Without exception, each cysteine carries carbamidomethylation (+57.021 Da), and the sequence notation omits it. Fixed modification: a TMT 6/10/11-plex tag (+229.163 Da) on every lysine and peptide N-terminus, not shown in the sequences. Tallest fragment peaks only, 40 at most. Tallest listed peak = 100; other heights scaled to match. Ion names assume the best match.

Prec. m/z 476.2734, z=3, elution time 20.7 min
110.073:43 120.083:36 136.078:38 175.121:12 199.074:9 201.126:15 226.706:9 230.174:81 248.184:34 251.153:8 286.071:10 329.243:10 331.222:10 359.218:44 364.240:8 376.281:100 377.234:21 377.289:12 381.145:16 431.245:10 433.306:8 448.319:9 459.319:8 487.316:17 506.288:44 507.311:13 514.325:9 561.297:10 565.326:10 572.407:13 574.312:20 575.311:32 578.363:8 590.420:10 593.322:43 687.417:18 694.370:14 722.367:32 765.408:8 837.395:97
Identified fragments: 376.281 (y1), 590.420 (y3), 359.218 (b1), 506.288 (b2), 593.322 (b3), 722.367 (b4), 837.395 (b5), 459.319 (y2-H2O), 572.407 (y3-H2O), 575.311 (b3-H2O), 331.222 (a1), 565.326 (a3), 694.370 (a4), 120.083 (F immonium), 230.174 (intact tag), 377.289 (y1 M+1)
Candidate peptides: {"EFSEDLTK": "99%"}
Calculated monoisotopic mass: 1425.7757 Da
Precursor mass error: +15.9 ppm
Backbone bonds with an ion: 6 of 7
Precursor neutral mass: 1425.798 Da
Residues whose order the peaks leave open: L6-T7

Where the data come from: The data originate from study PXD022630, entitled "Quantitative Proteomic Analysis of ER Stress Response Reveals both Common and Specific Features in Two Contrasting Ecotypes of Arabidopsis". The sample was prepared from Arabidopsis thaliana. Sample details: material: whole seedlings. enzyme=trypsin. The peptide ions were fragmented by HCD; the mass spectrometer was Q Exactive.